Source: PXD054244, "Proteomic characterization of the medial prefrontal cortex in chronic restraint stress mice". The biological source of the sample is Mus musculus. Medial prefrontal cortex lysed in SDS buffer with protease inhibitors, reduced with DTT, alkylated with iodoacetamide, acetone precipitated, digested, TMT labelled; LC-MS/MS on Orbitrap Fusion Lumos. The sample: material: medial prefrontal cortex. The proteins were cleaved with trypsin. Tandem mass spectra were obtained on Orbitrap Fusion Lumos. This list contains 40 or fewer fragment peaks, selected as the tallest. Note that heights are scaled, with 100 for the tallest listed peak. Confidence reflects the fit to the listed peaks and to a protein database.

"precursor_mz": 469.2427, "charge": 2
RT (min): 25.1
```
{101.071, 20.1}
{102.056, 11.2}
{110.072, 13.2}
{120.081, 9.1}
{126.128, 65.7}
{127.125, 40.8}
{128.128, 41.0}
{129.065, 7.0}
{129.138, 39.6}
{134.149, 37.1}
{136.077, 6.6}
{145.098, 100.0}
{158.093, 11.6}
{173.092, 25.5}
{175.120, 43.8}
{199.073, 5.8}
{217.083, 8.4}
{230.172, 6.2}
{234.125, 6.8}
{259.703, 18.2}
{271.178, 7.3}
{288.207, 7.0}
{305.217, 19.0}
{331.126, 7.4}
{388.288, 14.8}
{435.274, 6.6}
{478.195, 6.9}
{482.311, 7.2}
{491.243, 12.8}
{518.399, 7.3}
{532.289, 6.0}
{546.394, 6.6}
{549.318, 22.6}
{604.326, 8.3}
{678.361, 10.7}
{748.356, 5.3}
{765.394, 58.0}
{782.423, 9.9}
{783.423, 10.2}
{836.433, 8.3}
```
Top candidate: TASENFLR
Probability correct: 0.99
Mods: none
Intensity explained: 47%
Bond coverage: 7 of 7
Protein's organism: Mus musculus
Measured neutral mass: 936.471 Da
Peptide ends: one end was not made by the enzyme
Order not shown by the fragments: none
Ions assigned: 145.098 a2, 765.394 y6, 175.120 y1, 173.092 b2, 549.318 y4, 158.093 y1-17, 102.056 imm E, 678.361 y5, 120.081 imm F, 217.083 internal-SE, 836.433 y7, 331.126 internal-SEN, 271.178 y2-17, 288.207 y2, 478.195 internal-SENF, 435.274 y3, 532.289 y4-17, 199.073 internal-SE-18